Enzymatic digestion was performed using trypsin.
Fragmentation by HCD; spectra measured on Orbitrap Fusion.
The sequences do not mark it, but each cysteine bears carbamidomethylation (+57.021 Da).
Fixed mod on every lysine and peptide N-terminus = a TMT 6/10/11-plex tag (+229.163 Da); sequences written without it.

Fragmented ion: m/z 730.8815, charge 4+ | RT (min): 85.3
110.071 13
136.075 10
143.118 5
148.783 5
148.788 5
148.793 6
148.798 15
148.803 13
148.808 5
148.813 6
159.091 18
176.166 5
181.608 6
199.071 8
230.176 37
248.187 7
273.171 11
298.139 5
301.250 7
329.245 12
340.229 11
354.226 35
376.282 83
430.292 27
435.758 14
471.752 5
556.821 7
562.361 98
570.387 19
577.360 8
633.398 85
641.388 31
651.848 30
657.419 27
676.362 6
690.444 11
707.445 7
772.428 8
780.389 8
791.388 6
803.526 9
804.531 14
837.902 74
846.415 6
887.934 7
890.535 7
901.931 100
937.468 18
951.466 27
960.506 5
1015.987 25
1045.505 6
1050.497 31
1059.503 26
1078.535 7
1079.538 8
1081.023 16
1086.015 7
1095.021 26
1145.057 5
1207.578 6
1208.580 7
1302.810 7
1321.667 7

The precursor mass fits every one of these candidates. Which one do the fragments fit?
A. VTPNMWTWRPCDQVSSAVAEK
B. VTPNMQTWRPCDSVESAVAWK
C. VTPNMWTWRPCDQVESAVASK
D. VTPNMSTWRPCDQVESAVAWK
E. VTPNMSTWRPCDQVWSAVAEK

Answer: D (VTPNMSTWRPCDQVESAVAWK). Matching the b and y ions to the spectrum gives 7 for A, 13 for B, 6 for C, 17 for D and 12 for E.

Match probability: 99%
Explained peaks: imm. W at 159.091; y2-NH3++ at 273.171; a1 at 301.250; b1 at 329.245; y1 at 376.282; b2 at 430.292; y2 at 562.361; y3 at 633.398; b4 at 641.388; b9++ at 651.848; b5 at 772.428; b11++ at 780.389; b12++ at 837.902; y6 at 890.535; b13++ at 901.931; b14++ at 951.466; b7 at 960.506; b15++ at 1015.987; b16-H2O++ at 1050.497; b16++ at 1059.503; b17-H2O++ at 1086.015; b17++ at 1095.021